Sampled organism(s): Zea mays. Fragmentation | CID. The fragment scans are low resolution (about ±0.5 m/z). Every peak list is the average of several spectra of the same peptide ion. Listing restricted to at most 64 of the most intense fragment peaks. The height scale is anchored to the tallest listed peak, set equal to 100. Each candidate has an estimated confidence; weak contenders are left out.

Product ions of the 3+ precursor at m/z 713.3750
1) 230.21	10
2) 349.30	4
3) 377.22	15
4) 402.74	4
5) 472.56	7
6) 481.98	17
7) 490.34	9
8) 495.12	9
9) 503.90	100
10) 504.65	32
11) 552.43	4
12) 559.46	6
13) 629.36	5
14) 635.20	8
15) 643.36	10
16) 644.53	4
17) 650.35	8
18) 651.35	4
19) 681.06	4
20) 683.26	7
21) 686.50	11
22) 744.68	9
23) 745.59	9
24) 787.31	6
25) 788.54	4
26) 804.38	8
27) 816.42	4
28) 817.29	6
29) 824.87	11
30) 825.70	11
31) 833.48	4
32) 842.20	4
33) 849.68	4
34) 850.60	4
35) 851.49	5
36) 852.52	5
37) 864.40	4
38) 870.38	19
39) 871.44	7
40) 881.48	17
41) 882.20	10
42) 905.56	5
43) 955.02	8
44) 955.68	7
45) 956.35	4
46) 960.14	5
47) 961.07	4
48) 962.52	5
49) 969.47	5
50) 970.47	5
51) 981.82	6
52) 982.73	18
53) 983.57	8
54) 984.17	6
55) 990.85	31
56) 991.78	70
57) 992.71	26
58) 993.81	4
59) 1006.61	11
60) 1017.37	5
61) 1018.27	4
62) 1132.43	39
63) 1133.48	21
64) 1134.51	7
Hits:
#1 [+229.1629]-FLC[+57.0215]GYFDTTTGNK[+229.1629]R | near certain, 99%
Matched intensity: 45%; Bond coverage: 9 of 13; Protein: Probable bifunctional methylthioribulose-1-phosphate dehydratase/enolase-phosphatase E1 (B4G0F3); Species: Zea mays; Stretches of unproven order: G4-Y5, T10-K13
Peaks accounted for:
804.38,y5
905.56,y6
1006.61,y7
503.90,y7++
744.68,y11++
824.87,y12++
881.48,y13++
377.22,b1
490.34,b2
650.35,b3
870.38,b5
1017.37,b6
1132.43,b7
982.73,b13++
629.36,y3-NH3
686.50,y4-NH3
349.30,a1
651.35,b3 iso1
871.44,b5 iso1
1018.27,b6 iso1
1133.48,b7 iso1